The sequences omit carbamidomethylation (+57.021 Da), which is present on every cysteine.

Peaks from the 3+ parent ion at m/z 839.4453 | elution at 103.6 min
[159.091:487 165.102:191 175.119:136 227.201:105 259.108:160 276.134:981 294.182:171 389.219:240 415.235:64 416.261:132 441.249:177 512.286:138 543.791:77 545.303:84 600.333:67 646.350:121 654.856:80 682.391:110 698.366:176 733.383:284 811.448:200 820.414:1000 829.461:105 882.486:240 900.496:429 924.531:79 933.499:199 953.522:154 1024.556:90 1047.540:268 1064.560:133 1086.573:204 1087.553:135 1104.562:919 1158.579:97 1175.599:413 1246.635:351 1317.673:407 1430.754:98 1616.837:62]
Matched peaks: 175.119: y1 +R, 416.261: y3 +LQ, 545.303: y4 +E, 646.350: y5 +T, 733.383: y6 +S, 820.414: y7 +S, 933.499: y8 +I, 1047.540: y9 +N, 1104.562: y10 +G, 1175.599: y11 +A, 1246.635: y12 +A, 1317.673: y13 +A, 1430.754: y14 +L, 1616.837: y15 +W, 1064.560: y20++, 276.134: b2 +FQ, 389.219: b3 +L, 682.391: b6 +PPV, 829.461: b7 +F, 900.496: b8 +A, 1086.573: b9 +W, 1158.579: y11-NH3, 259.108: b2-NH3, 811.448: b7-H2O, 882.486: b8-H2O, 294.182: int PPV, 415.235: int PVFA, 441.249: int PPVF, 512.286: int PPVFA, 698.366: int PPVFAW, 159.091: immonium W
Ranked matches:
1) FQLPPVFAWLAAAGNISSTELQR (0.99)
Mods: none
Molecular formula: C117H178N30O32
Share of listed intensity explained: 90%
Neutral mass: 2515.314 Da
Order taken from the database: F1-Q2, P4-V6, L21-Q22

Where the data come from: The material is from Drosophila melanogaster. TurboID proximity labeling in Drosophila ovaries was used to map the proximal proteome of the piRNA biogenesis endoribonuclease Zucchini (Zuc). Biotinylated peptides from ovaries expressing Zuc-TurboID were compared with a control TurboID construct, here a nuclear export signal (NES) TurboID. Experimental condition: material: ovary; extract: streptavidin-enriched biotinylated peptides. Enzymatic digestion was performed using trypsin. These are HCD spectra acquired on Orbitrap Eclipse.